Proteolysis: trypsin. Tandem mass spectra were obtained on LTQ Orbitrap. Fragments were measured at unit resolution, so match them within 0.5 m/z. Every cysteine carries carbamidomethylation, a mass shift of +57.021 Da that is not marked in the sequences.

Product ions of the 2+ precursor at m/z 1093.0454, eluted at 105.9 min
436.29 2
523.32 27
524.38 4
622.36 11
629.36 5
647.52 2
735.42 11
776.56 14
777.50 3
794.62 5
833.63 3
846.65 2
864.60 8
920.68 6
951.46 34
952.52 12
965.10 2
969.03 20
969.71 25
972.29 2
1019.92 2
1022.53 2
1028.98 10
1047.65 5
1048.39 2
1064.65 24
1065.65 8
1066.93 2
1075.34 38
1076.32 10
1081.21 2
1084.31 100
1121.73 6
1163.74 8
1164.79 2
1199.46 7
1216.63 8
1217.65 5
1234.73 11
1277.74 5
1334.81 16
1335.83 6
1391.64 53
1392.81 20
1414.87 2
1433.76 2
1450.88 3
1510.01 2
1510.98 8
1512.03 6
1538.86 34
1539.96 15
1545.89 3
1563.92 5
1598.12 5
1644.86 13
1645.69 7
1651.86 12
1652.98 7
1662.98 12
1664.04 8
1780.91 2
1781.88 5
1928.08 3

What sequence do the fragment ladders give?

The precursor sits at m/z 1093.0454 with charge 2+, so the neutral mass is 2184.076 Da.

For the y series, read from the C-terminus and start from water plus a proton (19.018):
y ion 436.29: +417.27 = a stretch that the mass alone does not identify
y ion 523.32: +87.03 = S
y ion 622.36: +99.04 = V
y ion 735.42: +113.06 = L/I
y ion 864.60: +129.18 = E
y ion 951.46: +86.86 = S
y ion 1064.65: +113.19 = L/I
y ion 1163.74: +99.09 = V
y ion 1277.74: +114.00 = N
y ion 1334.81: +57.07 = G
y ion 1391.64: +56.83 = G
y ion 1538.86: +147.22 = F
y ion 1651.86: +113.00 = L/I
y ion 1780.91: +129.05 = E
y ion 1928.08: +147.17 = F
Spacing between the final y ion and MH+: 257.00 = a gap, perhaps A + W, or C(+57.02) + P, or E + K/Q, or R + T

From a start of one proton (1.007), the b ions read from the N-terminal end:
b ion 647.52: +646.51 = a stretch that the mass alone does not identify
b ion 794.62: +147.10 = F
b ion 1022.53: +227.91 = a gap, perhaps D + L/I, or E + V, or M + P, or N + N
b ion 1121.73: +99.20 = V
b ion 1234.73: +113.00 = L/I
b ion 1450.88: +216.15 = a gap, perhaps D + T, or E + S
b ion 1563.92: +113.04 = L/I
b ion 1662.98: +99.06 = V

From these steps alone: {257.00}FELFGGNVLSELVS{417.27}. L is written for L/I.

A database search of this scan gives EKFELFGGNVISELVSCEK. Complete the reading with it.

- EK: calculated 257.138, observed 257.00
- C[Carbamidomethyl]EK: calculated 417.168, observed 417.27
Calculated mass 2184.077 Da; observed 2184.076 Da.

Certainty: 99%
Ion assignments:
1084.31 precursor-H2O++
1391.64 y13
1538.86 y14
951.46 y8
523.32 y4
1064.65 y9
1392.81 y13 isotope
1334.81 y12
1539.96 y14 isotope
776.56 b6-H2O
1644.86 b15-H2O
1651.86 y15
1662.98 b15
952.52 y8 isotope
735.42 y6
1234.73 b11
622.36 y5
1028.98 y18++
864.60 y7
1216.63 b11-H2O
1664.04 b15 isotope
1163.74 y10
1065.65 y9 isotope
1645.69 b15-H2O isotope
1652.98 y15 isotope
1121.73 b10
1335.83 y12 isotope
794.62 b6
1047.65 y9-NH3
1563.92 b14
629.36 b5-H2O
1277.74 y11
524.38 y4 isotope
1450.88 b13
1928.08 y17
833.63 b7-H2O
1545.89 b14-H2O
1164.79 y10 isotope
1780.91 y16
1433.76 b13-NH3
1022.53 b9
647.52 b5
436.29 y3